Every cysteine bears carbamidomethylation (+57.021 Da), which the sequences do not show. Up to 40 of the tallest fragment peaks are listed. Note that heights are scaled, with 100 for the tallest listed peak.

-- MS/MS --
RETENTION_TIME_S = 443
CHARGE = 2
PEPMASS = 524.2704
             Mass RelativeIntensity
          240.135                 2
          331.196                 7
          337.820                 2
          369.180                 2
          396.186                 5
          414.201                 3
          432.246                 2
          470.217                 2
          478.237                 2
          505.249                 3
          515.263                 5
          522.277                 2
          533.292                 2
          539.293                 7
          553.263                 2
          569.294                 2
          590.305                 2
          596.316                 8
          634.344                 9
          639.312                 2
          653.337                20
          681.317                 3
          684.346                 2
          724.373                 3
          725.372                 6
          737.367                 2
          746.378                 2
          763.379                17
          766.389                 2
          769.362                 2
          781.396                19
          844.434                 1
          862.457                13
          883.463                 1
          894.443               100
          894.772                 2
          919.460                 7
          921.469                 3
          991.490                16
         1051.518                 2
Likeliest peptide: no confident match
Precursor neutral mass: 1046.526 Da

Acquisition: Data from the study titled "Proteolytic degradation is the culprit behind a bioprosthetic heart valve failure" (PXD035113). Sample source (organism): Homo sapiens. For digestion, trypsin was used. Data were collected on maXis.